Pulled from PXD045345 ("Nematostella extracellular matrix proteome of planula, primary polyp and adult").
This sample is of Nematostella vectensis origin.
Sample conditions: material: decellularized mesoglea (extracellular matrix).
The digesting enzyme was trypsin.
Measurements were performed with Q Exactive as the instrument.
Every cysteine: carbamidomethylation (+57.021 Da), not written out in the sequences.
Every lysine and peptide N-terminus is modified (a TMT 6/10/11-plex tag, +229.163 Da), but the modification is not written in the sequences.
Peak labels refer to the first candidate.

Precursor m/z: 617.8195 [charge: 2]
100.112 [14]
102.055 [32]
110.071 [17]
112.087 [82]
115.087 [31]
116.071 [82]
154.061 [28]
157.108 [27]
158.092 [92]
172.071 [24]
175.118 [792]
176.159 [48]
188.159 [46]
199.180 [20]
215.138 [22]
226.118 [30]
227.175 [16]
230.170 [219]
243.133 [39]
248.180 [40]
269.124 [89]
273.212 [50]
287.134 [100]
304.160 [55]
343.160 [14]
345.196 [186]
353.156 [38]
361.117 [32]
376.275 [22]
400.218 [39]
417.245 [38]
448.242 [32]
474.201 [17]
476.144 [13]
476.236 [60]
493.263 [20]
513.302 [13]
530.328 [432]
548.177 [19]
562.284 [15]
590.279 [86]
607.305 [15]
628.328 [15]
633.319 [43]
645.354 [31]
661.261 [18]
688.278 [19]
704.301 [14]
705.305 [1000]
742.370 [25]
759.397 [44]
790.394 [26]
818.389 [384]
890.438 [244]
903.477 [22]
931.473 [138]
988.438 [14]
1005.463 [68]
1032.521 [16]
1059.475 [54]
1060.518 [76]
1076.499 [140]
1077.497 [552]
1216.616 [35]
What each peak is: 102.055 -> Imm-E, 112.087 -> Imm-R-NH3, 157.108 -> y1-H2O, 158.092 -> y1-NH3, 175.118 -> y1, 199.180 -> int II-CO, 215.138 -> int IE-CO, 227.175 -> int II, 230.170 -> whole tag, 243.133 -> int IE, 287.134 -> y2-NH3, 304.160 -> y2, 343.160 -> int NDI, 345.196 -> b1, 361.117 -> int MND, 400.218 -> y3-NH3, 417.245 -> y3, 448.242 -> a2, 474.201 -> int MNDI, 476.236 -> b2, 513.302 -> y4-NH3, 530.328 -> y4, 562.284 -> a3, 590.279 -> b3, 628.328 -> y5-NH3, 645.354 -> y5, 688.278 -> b4-NH3, 705.305 -> b4, 742.370 -> y6-NH3, 759.397 -> y6, 790.394 -> a5, 818.389 -> b5, 890.438 -> y7, 903.477 -> a6, 931.473 -> b6, 1032.521 -> a7, 1060.518 -> b7
Peptide: DMNDIIER (99%)
Modifications: only the fixed ones; Formula: C48[13C]4H88N13[15N]O18S; Precursor error: +1.5 ppm; Matched intensity: 74%; Source protein: Aldehyde dehydrogenase domain-containing protein (NEMVEDRAFT_v1g179476, A7RLS5); Protein's organism: Nematostella vectensis; Residues the ladder does not order: none